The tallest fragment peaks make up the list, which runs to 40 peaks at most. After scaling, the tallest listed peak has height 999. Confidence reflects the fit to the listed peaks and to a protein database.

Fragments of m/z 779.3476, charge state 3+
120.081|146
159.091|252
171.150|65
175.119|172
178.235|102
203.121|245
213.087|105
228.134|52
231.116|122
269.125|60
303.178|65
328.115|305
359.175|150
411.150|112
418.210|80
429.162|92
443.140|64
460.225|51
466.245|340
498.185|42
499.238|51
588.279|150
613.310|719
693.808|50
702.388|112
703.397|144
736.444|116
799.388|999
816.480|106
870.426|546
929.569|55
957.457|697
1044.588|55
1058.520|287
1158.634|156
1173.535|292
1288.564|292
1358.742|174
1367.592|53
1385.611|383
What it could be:
* MVQSAAFTDPDDTSAWFYQR, almost certain
Theoretical neutral mass: 2335.0215 Da; Error: -0.2 ppm; Bonds covered: 13 of 19; Precursor neutral mass: 2335.021 Da
Ions assigned:
* 799.388 = y5
* 613.310 = y4
* 957.457 = y7
* 870.426 = y6
* 1385.611 = y11
* 466.245 = y3
* 328.115 = int DPD
* 1288.564 = y10
* 1173.535 = y9
* 159.091 = W immonium
* 203.121 = a2
* 175.119 = y1
* 359.175 = b3
* 588.279 = b6
* 120.081 = F immonium
* 231.116 = b2
* 213.087 = int DP
* 429.162 = int TDPD
* 303.178 = y2
* 443.140 = int DPDD
* 1367.592 = y11-18
* 228.134 = int VQ
* 499.238 = b5-18

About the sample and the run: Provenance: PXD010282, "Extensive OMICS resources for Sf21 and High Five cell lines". Species in the dataset: Spodoptera frugiperda and Trichoplusia ni. Conditions of this sample: strain: High Five; material: cells; extract: tryptic peptides, high pH reversed-phase prefractionated; method: MaxQuant Andromeda peak list, HCD FTMS. The protein sample was treated with trypsin for digestion. Multiply charged fragments may be listed at their singly charged m/z, since the data were charge-deconvoluted.